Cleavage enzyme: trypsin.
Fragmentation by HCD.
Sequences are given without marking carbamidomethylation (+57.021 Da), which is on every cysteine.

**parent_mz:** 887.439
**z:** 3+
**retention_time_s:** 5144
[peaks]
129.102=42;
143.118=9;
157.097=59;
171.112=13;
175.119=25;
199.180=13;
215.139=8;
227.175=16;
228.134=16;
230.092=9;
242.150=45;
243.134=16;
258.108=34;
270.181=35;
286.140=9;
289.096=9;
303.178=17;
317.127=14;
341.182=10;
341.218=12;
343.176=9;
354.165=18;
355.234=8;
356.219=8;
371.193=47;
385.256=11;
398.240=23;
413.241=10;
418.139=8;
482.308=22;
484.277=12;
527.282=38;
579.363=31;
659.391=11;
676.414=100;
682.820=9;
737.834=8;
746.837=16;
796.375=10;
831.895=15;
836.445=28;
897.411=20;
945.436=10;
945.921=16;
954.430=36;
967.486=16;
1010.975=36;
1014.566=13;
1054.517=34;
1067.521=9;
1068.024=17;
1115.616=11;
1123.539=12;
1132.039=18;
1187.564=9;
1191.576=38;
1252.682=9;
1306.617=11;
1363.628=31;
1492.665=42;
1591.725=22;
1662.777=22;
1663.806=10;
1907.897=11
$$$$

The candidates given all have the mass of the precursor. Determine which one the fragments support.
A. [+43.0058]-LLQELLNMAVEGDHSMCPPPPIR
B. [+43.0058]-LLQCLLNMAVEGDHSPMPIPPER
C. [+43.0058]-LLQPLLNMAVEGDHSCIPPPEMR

A fits best. Series b and y, matched ions: 25 for A, 5 for B and 5 for C.

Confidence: 0.99
Marked peaks: y1 175.12; y3 385.26; y4 482.31; y5 579.36; y6 676.41; y7 836.45; y8 967.49; y9 1054.52; y10 1191.58; y12 1363.63; y13 1492.67; y13++ 746.84; y14 1591.73; y14++ 796.38; y15 1662.78; y15++ 831.90; y16++ 897.41; y17++ 954.43; y18++ 1010.98; y19++ 1067.52; y20++ 1132.04; b1 157.10; b2 270.18; b3 398.24; b4 527.28; y6-NH3 659.39; y13-H2O++ 737.83; y17-H2O++ 945.44; y17-NH3++ 945.92; y21-NH3++ 1187.56; a1 129.10; int(AV-CO) 143.12; int(AV) 171.11; int(LL-CO) 199.18; int(EL-CO) 215.14; int(LL) 227.18; int(LN) 228.13; int(LQ) 242.15; int(EL) 243.13; int(QE) 258.11; int(VEG) 286.14; int(NMA) 317.13; int(LLN) 341.22; int(ELL) 356.22; int(LQE) 371.19; int(LQEL) 484.28; y19++ iso1 1068.02